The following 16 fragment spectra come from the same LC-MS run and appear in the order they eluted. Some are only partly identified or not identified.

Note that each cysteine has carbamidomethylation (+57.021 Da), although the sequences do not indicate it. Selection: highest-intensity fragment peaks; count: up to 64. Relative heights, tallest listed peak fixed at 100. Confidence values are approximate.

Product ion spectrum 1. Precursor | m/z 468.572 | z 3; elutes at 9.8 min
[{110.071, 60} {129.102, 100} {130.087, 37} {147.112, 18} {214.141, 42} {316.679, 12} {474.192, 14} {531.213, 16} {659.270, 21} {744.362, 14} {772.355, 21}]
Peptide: SRDDGQLHGYKK, probability 0.90
Matched peaks: 110.071 [immonium H], 129.102 [y1-H2O], 130.087 [y1-NH3], 147.112 [y1], 316.679 [y5++], 474.192 [b4], 531.213 [b5], 659.270 [b6], 744.362 [a7], 772.355 [b7]

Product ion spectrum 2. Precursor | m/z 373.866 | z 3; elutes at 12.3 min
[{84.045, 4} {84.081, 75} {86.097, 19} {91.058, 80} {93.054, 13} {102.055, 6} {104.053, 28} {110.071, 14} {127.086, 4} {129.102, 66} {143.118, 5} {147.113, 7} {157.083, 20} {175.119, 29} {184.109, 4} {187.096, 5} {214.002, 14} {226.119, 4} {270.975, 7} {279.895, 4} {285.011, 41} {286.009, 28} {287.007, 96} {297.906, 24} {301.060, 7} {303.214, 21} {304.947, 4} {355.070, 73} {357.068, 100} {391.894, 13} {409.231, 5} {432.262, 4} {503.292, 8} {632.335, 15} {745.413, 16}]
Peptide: MDKLEAEKR, probability 0.95
Matched peaks: 84.045 [immonium E-H2O], 84.081 [immonium K-NH3], 86.097 [immonium L/I], 102.055 [immonium E], 104.053 [immonium M], 175.119 [y1], 303.214 [y2], 503.292 [y4], 632.335 [y5], 745.413 [y6]

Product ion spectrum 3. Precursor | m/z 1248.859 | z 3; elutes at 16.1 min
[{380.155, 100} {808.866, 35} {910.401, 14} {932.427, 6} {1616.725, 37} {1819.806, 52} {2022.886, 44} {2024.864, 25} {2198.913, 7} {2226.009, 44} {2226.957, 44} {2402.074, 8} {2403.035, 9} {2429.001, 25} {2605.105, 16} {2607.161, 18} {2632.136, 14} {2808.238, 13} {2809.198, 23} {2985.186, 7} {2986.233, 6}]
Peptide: no confident match

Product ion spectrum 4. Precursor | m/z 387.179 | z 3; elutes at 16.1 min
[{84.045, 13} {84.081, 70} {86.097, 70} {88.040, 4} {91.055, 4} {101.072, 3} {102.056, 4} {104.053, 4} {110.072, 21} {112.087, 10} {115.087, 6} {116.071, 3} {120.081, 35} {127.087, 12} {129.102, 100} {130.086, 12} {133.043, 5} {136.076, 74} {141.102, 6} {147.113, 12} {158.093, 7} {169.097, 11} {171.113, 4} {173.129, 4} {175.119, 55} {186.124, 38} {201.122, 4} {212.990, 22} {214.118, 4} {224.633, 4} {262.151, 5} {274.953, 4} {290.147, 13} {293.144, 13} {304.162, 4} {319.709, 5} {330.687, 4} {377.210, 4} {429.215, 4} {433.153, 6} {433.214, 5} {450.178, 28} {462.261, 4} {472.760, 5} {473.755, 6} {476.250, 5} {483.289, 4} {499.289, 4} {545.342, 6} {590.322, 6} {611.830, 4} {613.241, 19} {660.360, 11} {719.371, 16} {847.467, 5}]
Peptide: unknown

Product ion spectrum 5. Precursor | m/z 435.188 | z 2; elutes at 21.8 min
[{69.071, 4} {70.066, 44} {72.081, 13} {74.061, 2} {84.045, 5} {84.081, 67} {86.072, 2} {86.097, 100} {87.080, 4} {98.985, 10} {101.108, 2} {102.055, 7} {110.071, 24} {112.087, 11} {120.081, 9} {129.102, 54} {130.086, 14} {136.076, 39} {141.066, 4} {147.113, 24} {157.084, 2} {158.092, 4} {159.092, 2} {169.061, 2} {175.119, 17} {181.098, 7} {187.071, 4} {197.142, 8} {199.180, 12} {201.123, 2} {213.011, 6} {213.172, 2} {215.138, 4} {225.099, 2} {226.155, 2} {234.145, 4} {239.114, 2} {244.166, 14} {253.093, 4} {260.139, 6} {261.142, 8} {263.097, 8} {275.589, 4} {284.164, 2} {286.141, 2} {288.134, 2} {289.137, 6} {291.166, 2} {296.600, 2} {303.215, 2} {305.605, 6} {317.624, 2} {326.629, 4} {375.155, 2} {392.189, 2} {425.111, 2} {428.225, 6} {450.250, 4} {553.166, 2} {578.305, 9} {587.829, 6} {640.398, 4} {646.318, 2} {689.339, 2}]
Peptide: not identified

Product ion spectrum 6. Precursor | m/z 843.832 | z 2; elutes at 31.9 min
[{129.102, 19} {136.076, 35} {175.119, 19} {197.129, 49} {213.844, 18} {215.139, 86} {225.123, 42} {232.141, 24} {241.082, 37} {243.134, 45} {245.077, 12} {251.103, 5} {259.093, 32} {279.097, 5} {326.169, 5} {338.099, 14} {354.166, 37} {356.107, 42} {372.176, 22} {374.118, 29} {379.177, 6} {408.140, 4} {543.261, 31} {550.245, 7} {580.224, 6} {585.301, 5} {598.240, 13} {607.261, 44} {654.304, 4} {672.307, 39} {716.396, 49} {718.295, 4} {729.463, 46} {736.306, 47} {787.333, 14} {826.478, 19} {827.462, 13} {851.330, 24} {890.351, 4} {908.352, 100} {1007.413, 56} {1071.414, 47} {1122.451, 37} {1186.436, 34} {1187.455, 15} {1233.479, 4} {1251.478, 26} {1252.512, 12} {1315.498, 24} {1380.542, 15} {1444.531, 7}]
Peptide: no confident match

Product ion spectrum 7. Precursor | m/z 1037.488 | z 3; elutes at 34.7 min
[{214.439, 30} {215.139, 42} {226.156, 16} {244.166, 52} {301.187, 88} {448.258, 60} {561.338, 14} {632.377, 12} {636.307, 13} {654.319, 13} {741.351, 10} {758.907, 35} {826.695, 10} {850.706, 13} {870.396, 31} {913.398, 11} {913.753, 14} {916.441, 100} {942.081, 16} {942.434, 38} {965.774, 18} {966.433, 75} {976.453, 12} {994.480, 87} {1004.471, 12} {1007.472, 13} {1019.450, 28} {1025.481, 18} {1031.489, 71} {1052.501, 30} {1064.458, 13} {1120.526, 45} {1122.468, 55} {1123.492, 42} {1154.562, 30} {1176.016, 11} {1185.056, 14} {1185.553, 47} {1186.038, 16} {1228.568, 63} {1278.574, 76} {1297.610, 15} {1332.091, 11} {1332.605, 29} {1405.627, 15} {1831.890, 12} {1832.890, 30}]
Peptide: none found

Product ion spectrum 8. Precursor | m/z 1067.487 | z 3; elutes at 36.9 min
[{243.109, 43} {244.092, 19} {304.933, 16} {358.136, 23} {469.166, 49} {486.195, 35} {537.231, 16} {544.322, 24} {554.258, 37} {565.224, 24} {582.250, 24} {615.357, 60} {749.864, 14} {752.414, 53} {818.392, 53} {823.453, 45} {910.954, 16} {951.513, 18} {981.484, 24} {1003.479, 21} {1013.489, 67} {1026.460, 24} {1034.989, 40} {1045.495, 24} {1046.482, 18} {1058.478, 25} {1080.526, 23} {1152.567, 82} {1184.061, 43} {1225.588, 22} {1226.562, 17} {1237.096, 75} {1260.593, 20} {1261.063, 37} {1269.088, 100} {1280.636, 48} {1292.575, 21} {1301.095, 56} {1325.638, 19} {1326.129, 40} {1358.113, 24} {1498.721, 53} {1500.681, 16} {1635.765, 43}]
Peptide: none found

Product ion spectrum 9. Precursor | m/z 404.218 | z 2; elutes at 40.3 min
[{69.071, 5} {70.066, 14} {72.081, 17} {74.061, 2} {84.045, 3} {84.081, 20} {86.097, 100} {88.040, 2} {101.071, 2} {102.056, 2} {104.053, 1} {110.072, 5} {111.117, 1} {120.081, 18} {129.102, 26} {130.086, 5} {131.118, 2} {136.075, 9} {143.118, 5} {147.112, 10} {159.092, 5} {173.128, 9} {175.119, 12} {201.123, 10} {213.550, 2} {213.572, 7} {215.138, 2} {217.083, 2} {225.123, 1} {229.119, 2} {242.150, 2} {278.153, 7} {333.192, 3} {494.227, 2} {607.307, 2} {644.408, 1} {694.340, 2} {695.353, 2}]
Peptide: not identified

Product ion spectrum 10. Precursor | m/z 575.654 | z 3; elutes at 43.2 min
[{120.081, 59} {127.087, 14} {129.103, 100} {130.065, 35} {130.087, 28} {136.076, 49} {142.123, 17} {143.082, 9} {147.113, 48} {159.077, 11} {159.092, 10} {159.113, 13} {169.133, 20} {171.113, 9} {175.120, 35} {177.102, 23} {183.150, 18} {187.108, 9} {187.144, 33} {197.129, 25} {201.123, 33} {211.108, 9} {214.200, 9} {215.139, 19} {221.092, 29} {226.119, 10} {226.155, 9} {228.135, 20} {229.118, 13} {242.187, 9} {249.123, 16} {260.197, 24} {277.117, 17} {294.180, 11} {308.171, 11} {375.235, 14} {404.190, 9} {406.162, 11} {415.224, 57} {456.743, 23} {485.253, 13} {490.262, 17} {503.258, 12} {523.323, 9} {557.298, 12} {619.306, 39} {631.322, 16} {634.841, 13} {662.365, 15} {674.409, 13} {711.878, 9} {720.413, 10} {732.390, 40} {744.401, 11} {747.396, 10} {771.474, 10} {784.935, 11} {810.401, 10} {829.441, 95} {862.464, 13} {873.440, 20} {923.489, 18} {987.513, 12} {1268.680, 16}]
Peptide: no confident match

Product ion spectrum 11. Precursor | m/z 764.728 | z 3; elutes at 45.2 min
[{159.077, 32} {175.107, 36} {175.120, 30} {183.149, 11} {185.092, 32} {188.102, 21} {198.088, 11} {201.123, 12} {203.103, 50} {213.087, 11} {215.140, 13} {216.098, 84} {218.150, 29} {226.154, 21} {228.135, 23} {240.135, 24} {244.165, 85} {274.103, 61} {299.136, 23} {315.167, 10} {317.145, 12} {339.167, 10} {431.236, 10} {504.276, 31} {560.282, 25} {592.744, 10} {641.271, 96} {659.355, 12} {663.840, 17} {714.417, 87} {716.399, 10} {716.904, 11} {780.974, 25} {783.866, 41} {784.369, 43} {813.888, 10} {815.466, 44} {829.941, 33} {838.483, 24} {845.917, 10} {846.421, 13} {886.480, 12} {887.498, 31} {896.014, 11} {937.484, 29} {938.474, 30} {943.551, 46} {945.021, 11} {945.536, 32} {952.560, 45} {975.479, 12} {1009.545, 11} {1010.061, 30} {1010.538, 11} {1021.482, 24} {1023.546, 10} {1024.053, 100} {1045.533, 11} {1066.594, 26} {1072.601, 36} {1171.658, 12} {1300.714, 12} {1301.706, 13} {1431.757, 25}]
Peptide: no confident match

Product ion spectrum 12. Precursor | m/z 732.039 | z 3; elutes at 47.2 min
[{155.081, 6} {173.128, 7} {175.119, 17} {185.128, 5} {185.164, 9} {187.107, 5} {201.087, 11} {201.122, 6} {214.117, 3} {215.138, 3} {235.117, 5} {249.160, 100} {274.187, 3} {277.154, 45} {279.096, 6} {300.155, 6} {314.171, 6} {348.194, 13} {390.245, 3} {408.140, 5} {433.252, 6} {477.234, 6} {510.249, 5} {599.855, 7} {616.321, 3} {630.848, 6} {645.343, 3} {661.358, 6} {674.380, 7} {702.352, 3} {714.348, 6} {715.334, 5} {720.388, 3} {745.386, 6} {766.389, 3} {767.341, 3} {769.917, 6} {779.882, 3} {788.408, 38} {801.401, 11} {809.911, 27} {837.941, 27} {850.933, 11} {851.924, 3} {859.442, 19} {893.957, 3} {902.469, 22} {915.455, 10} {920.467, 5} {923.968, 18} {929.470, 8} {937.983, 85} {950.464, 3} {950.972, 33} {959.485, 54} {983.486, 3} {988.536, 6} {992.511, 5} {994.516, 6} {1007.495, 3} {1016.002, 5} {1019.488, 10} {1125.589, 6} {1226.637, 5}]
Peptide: none found

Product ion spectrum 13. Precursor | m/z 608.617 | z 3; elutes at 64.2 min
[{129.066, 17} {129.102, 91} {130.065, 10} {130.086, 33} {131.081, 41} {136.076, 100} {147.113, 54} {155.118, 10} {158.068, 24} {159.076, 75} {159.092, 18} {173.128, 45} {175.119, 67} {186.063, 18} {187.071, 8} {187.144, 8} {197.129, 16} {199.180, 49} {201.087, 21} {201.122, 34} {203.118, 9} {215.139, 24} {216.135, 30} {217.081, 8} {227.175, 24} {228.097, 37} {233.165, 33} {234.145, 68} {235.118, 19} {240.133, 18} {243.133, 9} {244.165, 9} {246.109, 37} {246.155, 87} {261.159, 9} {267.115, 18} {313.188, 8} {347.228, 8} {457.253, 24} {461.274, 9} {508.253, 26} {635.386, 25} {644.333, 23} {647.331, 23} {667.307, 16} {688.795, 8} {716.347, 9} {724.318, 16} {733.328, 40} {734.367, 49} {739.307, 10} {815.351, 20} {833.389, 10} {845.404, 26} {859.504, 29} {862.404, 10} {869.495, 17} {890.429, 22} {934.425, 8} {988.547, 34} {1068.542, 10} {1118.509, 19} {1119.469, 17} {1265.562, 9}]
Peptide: unassigned

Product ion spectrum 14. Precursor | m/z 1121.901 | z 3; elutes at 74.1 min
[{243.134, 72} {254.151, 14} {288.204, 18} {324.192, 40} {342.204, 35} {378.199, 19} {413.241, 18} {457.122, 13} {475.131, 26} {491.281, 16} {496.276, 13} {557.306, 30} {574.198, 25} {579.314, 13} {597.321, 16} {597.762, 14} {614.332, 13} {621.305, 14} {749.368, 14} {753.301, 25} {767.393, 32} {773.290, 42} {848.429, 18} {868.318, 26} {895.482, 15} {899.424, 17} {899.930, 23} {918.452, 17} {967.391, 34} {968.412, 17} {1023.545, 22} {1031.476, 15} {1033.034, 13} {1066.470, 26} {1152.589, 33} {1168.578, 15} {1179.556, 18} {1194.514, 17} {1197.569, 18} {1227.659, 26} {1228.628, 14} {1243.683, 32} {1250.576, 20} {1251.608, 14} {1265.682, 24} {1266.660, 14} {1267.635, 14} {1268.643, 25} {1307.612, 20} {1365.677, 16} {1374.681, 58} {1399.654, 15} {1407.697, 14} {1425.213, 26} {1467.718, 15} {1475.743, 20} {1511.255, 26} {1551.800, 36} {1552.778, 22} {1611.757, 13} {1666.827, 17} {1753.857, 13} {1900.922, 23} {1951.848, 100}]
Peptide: unassigned
Several fragments fit a peptide of similar m/z: EIVATTPDTVAHQVFSNNTAIEQKFELSGSK/3 at m/z 1121.24, with 243.134 [b2], 342.204 [b3], 378.199 [y4], 413.241 [b4], 491.281 [y5], 767.393 [y7], 1023.545 [y9], 1152.589 [y10], 1265.682 [y11], 1551.800 [y14]

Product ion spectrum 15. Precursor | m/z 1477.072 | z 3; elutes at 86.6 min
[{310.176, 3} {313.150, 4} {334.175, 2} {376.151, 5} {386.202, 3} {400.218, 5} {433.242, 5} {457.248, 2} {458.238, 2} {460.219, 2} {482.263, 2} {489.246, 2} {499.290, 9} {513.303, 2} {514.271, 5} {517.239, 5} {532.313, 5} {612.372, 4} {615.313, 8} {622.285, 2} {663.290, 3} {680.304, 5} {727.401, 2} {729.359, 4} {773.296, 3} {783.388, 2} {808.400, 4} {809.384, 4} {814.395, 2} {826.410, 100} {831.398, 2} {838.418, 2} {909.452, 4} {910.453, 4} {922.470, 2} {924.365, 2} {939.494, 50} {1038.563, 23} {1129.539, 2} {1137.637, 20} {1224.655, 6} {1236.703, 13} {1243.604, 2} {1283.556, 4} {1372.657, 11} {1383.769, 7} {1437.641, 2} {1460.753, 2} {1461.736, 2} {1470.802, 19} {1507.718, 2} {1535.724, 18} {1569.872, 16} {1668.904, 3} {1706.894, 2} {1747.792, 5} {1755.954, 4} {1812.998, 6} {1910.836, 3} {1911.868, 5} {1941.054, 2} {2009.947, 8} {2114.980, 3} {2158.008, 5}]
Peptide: no confident match

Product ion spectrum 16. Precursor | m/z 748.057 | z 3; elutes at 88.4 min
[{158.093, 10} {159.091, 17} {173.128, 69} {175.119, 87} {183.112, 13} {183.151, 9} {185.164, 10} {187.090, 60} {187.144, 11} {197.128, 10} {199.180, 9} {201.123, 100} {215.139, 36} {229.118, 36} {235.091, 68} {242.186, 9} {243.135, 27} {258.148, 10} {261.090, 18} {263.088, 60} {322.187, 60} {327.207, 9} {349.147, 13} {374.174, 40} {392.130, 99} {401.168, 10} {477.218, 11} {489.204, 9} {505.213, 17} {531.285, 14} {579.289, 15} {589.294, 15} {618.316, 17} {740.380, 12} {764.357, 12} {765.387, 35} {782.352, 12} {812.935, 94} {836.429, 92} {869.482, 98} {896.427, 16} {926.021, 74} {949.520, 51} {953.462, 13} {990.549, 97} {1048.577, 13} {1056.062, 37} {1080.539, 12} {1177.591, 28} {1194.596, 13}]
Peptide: MMEILEERSLSFMFPLLR, probability 0.90
Matched peaks: 158.093 [y1-NH3], 173.128 [int SL-CO], 175.119 [y1], 183.112 [int SL-H2O], 201.123 [int SL], 215.139 [int EI-CO], 235.091 [a2], 243.135 [int EI], 261.090 [int ME], 263.088 [b2], 374.174 [int MEI], 392.130 [b3], 505.213 [b4], 812.935 [y13++], 869.482 [y14++], 926.021 [y15++], 990.549 [y16++], 1056.062 [y17++]

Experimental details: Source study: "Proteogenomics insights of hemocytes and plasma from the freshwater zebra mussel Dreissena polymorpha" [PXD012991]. The sample was taken from Dreissena polymorpha. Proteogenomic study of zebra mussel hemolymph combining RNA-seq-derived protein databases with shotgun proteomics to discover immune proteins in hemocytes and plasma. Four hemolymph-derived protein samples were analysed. Peptides were generated by digestion with trypsin. MS instrument: Q Exactive.